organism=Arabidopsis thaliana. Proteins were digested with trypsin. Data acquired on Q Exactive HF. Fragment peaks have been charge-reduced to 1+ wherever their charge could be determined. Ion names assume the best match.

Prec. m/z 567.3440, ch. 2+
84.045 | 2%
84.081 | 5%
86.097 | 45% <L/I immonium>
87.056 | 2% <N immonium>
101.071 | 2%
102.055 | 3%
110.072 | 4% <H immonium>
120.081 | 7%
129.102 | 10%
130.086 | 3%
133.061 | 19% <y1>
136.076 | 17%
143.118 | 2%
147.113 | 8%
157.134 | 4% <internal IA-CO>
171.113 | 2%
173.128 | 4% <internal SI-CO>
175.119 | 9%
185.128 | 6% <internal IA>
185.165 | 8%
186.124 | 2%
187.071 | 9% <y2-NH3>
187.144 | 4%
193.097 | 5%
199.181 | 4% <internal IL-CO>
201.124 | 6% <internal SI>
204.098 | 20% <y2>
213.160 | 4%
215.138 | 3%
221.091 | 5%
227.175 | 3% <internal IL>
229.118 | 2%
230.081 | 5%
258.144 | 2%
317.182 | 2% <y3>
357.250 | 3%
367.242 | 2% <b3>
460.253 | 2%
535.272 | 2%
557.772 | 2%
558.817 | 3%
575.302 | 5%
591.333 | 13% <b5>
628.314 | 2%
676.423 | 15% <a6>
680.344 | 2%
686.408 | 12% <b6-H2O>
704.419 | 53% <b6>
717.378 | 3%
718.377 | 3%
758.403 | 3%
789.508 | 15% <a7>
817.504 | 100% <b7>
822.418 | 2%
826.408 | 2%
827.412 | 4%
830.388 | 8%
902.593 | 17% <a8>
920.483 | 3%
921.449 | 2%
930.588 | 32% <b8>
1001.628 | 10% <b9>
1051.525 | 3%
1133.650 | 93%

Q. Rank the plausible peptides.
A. RPIHSILIAN (0.99)

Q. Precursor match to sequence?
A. Since the calculated m/z is 567.3431, the error works out to +1.6 ppm.

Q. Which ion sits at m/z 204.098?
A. At m/z 204.098 the ion is y2, which denotes the last 2 residues (AN), charge 1+.

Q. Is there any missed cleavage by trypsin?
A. No, none.